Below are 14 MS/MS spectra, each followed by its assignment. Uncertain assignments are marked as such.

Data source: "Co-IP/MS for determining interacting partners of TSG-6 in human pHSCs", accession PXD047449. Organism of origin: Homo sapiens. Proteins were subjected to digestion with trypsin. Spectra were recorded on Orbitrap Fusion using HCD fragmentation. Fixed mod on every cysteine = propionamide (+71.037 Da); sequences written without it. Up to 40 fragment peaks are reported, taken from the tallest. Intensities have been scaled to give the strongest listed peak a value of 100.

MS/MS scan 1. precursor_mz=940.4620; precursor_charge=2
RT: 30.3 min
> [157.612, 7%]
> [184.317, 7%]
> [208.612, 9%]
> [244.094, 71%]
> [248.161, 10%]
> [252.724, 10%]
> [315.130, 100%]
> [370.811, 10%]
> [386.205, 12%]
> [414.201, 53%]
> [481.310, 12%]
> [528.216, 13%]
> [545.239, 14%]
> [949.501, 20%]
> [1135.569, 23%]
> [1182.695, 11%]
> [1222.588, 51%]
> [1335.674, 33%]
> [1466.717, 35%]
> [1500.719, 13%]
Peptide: DQAVMISGESGAGKTEATK
Confidence: fairly high, 90%
Assigned peaks: 244.094 (b2), 248.161 (y2), 315.130 (b3), 386.205 (a4), 414.201 (b4), 528.216 (b5-NH3), 545.239 (b5), 949.501 (y10), 1135.569 (y12), 1222.588 (y13), 1335.674 (y14), 1466.717 (y15)

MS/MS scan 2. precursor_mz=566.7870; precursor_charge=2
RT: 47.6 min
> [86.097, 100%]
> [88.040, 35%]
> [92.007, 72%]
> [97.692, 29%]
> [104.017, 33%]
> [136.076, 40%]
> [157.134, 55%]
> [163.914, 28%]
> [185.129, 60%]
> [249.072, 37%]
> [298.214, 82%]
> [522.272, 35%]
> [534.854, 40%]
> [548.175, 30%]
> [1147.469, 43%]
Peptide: ALLLLCGEDD
Confidence: fairly high, 90%
Assigned peaks: 86.097 (immonium L/I), 88.040 (immonium D), 157.134 (a2), 185.129 (b2), 249.072 (y2), 298.214 (b3)

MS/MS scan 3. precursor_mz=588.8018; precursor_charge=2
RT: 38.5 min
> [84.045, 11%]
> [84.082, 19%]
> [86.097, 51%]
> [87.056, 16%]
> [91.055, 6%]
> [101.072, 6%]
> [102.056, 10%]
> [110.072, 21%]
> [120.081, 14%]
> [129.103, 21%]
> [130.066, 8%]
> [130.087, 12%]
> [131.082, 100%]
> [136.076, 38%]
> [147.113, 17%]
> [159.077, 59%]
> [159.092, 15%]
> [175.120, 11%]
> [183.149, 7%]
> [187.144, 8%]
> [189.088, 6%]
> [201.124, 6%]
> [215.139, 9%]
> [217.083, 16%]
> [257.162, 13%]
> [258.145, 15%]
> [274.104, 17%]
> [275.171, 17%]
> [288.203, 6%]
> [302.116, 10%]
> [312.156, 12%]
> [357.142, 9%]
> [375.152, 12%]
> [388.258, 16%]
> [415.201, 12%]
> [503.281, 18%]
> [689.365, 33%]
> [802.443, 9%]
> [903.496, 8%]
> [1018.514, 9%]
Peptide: SADTLWDIQK
Confidence: high, 99%
Assigned peaks: 84.045 (immonium Q-NH3), 84.082 (immonium K-NH3), 86.097 (immonium L/I), 101.072 (immonium Q), 129.103 (y1-H2O), 130.087 (y1-NH3), 131.082 (a2), 147.113 (y1), 159.077 (b2), 159.092 (immonium W), 187.144 (TL-CO internal), 189.088 (DT-CO internal), 215.139 (TL internal), 217.083 (DT internal), 257.162 (y2-H2O), 258.145 (y2-NH3), 274.104 (b3), 275.171 (y2), 302.116 (WD internal), 357.142 (b4-H2O), 375.152 (b4), 388.258 (y3), 415.201 (LWD internal), 503.281 (y4), 689.365 (y5), 802.443 (y6), 903.496 (y7), 1018.514 (y8)

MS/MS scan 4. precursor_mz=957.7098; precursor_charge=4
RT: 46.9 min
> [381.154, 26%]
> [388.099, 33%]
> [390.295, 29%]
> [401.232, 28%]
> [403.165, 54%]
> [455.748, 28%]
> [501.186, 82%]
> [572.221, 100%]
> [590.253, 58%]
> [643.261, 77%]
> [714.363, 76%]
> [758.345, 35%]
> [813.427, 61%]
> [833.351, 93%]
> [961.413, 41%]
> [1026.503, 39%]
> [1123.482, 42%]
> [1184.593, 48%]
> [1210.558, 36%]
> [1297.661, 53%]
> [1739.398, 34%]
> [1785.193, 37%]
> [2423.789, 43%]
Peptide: IMRPTDVPDTGLLCDLLWSDPDKDVQGWGENDR
Confidence: fairly high, 90%
Assigned peaks: 401.232 (b3), 403.165 (LCD internal), 455.748 (b8++), 590.253 (y5), 714.363 (b6), 758.345 (y13++), 813.427 (b7), 833.351 (y7), 961.413 (y8)

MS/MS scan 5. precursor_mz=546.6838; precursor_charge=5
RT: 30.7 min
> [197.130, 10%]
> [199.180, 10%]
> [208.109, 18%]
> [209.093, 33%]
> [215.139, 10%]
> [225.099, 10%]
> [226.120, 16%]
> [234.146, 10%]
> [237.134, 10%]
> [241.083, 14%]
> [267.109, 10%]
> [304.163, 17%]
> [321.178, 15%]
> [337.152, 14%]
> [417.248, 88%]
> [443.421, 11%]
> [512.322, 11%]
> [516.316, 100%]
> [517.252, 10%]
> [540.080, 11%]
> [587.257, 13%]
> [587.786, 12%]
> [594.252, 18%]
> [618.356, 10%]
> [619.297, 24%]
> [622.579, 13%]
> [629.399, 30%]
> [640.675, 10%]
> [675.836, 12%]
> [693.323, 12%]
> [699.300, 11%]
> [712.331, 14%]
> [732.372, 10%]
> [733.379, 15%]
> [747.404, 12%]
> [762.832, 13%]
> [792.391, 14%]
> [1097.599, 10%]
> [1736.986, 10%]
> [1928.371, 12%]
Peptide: QPQEEVVHEDQGKKPQDQLVIER
Confidence: fairly high, 90%
Assigned peaks: 208.109 (b2-H2O), 209.093 (b2-NH3), 226.120 (b2), 237.134 (VH internal), 267.109 (HE internal), 304.163 (y2), 337.152 (b3-NH3), 417.248 (y3), 516.316 (y4), 594.252 (b5-H2O), 629.399 (y5), 640.675 (y16+++), 693.323 (b6-H2O), 792.391 (b7-H2O), 1097.599 (y9)

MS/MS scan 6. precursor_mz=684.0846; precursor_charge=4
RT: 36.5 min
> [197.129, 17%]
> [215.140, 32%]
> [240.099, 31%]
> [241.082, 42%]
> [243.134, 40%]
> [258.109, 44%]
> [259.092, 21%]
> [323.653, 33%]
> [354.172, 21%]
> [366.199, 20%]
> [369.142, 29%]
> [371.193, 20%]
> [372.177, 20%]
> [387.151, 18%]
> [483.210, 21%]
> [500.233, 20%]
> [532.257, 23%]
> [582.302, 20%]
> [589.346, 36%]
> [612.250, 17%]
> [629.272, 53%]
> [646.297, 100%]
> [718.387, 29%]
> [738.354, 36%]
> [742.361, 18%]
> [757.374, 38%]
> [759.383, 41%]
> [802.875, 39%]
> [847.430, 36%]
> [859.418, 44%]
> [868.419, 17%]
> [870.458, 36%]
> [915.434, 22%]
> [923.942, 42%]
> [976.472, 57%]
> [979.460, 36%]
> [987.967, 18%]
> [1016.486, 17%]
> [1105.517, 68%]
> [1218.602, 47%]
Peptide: KM(ox)QQNIQELEEQLEEEESARQK
Confidence: high, 99%
Assigned peaks: 215.140 (EL-CO internal), 240.099 (QE-H2O internal), 241.082 (EE-H2O internal), 243.134 (EL internal), 258.109 (QE internal), 259.092 (EE internal), 323.653 (b5++), 369.142 (EEQ-H2O internal), 371.193 (b6-H2O++), 372.177 (ELE internal), 387.151 (EEQ internal), 500.233 (b8-NH3++), 532.257 (b4), 582.302 (b5-CH4SO), 589.346 (y5), 629.272 (b5-NH3), 646.297 (b5), 718.387 (y6), 738.354 (y12++), 742.361 (b6-NH3), 759.383 (b6), 802.875 (y13++), 847.430 (y7), 859.418 (y14++), 915.434 (y15-NH3++), 923.942 (y15++), 976.472 (y8), 979.460 (y16-NH3++), 987.967 (y16++), 1016.486 (b8), 1105.517 (y9), 1218.602 (y10)

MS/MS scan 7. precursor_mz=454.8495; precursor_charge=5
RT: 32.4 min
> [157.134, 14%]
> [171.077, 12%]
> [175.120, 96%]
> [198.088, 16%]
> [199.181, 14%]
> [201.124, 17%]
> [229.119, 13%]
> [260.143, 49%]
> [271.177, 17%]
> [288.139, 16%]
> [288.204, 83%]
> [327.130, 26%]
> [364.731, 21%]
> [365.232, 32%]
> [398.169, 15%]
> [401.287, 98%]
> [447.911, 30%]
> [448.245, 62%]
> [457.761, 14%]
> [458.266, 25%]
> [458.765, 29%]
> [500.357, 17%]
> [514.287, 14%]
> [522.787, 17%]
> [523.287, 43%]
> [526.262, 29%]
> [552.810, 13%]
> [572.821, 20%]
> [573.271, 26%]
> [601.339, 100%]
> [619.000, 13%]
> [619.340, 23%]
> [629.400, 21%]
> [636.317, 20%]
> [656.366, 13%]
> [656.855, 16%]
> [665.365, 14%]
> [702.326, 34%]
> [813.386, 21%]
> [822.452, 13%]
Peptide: CIKPNDAKQPGRFDEVLIR
Confidence: high, 99%
Assigned peaks: 175.120 (y1), 201.124 (EV-CO internal), 229.119 (EV internal), 260.143 (a2), 271.177 (y2-NH3), 288.139 (b2), 288.204 (y2), 327.130 (PND internal), 398.169 (PNDA internal), 401.287 (y3), 500.357 (y4), 526.262 (PNDAK internal), 552.810 (y9++), 601.339 (y10++), 619.000 (y16+++), 619.340 (y16+++ iso1), 629.400 (y5), 656.366 (y11-H2O++), 656.855 (y11-NH3++), 665.365 (y11++), 702.326 (PGRFDE internal), 813.386 (b7), 822.452 (y14++)

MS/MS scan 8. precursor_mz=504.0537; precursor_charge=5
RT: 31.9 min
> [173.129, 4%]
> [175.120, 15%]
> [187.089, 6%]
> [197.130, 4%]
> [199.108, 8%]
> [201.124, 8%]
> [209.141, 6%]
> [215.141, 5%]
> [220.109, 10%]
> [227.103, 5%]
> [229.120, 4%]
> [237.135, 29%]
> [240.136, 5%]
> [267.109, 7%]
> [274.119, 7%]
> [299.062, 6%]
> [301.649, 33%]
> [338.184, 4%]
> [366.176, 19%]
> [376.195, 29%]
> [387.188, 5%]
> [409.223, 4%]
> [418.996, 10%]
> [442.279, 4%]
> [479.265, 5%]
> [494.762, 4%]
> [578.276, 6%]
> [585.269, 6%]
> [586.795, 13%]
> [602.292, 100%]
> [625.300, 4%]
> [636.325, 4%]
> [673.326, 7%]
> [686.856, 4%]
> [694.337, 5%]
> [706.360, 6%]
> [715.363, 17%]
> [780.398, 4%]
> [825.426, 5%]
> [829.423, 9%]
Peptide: VHELKEHNGQVTGIDWAPESNR
Confidence: high, 99%
Assigned peaks: 173.129 (VT-CO internal), 175.120 (y1), 199.108 (PE-CO internal), 201.124 (VT internal), 209.141 (a2), 227.103 (PE internal), 229.120 (ID internal), 237.135 (b2), 240.136 (b4++), 267.109 (HE internal), 301.649 (y5++), 338.184 (a3), 366.176 (b3), 376.195 (y3), 387.188 (TGID internal), 479.265 (b4), 578.276 (b10-NH3++), 585.269 (y5-NH3), 586.795 (b10++), 602.292 (y5), 636.325 (b11++), 673.326 (y6), 686.856 (b12++), 706.360 (b13-H2O++), 715.363 (b13++), 829.423 (b15++)

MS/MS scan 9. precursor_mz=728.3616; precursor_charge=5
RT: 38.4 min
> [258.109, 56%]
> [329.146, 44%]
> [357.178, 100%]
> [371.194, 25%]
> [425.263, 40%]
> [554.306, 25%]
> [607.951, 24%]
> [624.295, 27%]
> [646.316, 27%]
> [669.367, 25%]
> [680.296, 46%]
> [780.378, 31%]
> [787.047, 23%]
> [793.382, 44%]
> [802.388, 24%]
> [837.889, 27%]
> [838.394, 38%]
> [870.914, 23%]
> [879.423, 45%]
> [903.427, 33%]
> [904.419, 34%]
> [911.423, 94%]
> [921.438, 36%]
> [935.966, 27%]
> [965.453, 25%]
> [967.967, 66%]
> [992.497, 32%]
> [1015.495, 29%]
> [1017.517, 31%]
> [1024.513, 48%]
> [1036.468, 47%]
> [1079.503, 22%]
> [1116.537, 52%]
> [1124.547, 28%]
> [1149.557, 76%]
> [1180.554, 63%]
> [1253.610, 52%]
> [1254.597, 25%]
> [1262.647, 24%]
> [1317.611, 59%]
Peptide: IDQLEGDHQLIQEALIFDNKHTNYTM(ox)EHIR
Confidence: high, 99%
Assigned peaks: 258.109 (QE internal), 329.146 (QEA internal), 357.178 (b3), 371.194 (QLE internal), 425.263 (y3), 554.306 (y4), 607.951 (y14+++), 780.378 (y12++), 802.388 (y6), 837.889 (y13++), 838.394 (y13++ iso1), 879.423 (y14-CH4SO++), 911.423 (y14++), 935.966 (y15-CH4SO++), 965.453 (y7), 967.967 (y15++), 1015.495 (y16-H2O++), 1024.513 (y16++), 1036.468 (b9), 1079.503 (y8), 1124.547 (y18++), 1149.557 (b10), 1180.554 (y9), 1253.610 (y10-CH4SO), 1262.647 (b11), 1317.611 (y10)

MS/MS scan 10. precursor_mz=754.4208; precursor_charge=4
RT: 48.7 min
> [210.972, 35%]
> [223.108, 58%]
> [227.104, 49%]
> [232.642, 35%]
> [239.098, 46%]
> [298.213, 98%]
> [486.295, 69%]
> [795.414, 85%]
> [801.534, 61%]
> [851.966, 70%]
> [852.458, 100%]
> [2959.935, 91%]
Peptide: ALLVEPVINSYLLAERDLYLENPEIK
Confidence: low, 60%
Assigned peaks: 227.104 (EP internal), 298.213 (b3), 486.295 (y4), 795.414 (y13++), 851.966 (y14++)

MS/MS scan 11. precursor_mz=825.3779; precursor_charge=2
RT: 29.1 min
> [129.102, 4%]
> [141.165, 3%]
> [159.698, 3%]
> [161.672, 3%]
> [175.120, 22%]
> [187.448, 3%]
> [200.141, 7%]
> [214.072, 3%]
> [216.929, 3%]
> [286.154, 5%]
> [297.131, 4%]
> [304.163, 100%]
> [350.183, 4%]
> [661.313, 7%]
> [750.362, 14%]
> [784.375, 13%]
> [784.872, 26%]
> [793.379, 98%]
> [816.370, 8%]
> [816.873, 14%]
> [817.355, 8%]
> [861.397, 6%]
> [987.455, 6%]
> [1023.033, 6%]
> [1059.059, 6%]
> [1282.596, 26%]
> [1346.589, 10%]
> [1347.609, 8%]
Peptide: QVREM(ox)EAELEDER
Confidence: fairly high, 90%
Assigned peaks: 175.120 (y1), 200.141 (a2), 286.154 (y2-H2O), 304.163 (y2), 661.313 (y5), 793.379 (precursor-CH4SO++), 816.370 (precursor-H2O++), 816.873 (precursor-NH3++), 861.397 (y7), 1282.596 (b11-CH4SO), 1346.589 (b11)

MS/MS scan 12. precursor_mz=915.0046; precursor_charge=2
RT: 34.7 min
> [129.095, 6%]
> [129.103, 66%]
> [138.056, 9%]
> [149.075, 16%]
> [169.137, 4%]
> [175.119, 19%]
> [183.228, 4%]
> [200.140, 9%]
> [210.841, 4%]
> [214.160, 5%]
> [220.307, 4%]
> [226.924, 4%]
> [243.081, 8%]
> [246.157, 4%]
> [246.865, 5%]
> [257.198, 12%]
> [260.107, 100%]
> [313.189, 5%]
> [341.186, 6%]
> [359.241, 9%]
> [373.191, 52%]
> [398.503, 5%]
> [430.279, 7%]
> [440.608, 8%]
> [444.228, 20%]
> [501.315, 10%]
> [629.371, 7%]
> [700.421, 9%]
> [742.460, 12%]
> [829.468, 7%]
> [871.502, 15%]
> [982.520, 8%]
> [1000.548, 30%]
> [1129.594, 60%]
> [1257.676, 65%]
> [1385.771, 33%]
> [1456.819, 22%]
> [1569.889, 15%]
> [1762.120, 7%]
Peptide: MQLAKKEEELQAALAR
Confidence: high, 99%
Assigned peaks: 175.119 (y1), 200.140 (AK internal), 243.081 (b2-NH3), 246.157 (y2), 257.198 (KK internal), 260.107 (b2), 313.189 (QLA internal), 359.241 (y3), 373.191 (b3), 430.279 (y4), 444.228 (b4), 501.315 (y5), 629.371 (y6), 700.421 (b6), 742.460 (y7), 829.468 (b7), 871.502 (y8), 1000.548 (y9), 1129.594 (y10), 1257.676 (y11), 1385.771 (y12), 1456.819 (y13), 1569.889 (y14)

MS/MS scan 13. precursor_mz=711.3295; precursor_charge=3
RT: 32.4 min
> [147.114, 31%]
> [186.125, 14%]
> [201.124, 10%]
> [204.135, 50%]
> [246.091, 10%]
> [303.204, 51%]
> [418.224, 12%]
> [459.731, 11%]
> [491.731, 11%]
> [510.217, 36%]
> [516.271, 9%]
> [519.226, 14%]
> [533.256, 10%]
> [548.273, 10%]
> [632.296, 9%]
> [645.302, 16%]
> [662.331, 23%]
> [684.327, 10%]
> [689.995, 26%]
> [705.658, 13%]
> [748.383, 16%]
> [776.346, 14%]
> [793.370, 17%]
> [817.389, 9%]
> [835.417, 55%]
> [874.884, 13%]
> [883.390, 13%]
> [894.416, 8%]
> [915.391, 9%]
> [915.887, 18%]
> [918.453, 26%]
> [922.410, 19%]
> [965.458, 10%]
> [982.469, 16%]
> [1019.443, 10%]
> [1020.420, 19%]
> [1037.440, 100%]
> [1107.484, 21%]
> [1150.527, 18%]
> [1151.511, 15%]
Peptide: QFRTEMEDLM(ox)SSKDDVGK
Confidence: high, 99%
Assigned peaks: 147.114 (y1), 186.125 (y2-H2O), 204.135 (y2), 303.204 (y3), 459.731 (y9-CH4SO++), 491.731 (y9++), 510.217 (b8-H2O++), 516.271 (y10-CH4SO++), 519.226 (b8++), 533.256 (y5), 548.273 (y10++), 645.302 (b5-NH3), 662.331 (b5), 689.995 (precursor-CH4SO+++), 705.658 (precursor-NH3+++), 748.383 (y7), 776.346 (b6-NH3), 793.370 (b6), 835.417 (y8), 894.416 (a7), 915.391 (b15++), 915.887 (b15++ iso1), 918.453 (y9-CH4SO), 922.410 (b7), 1020.420 (b8-NH3), 1037.440 (b8), 1150.527 (b9)

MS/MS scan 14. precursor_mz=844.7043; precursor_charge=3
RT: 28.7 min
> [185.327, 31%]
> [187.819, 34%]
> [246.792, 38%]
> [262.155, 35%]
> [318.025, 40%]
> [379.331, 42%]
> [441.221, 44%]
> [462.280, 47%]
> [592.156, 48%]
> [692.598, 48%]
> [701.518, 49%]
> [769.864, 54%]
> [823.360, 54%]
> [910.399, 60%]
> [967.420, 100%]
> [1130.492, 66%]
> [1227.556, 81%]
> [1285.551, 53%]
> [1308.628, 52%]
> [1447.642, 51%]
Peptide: GRHGSGSGQSSSYGPYGSGSGWSSSR
Confidence: fairly high, 90%
Assigned peaks: 262.155 (y2), 823.360 (y8), 910.399 (y9), 967.420 (y10), 1130.492 (y11), 1227.556 (y12), 1447.642 (y14)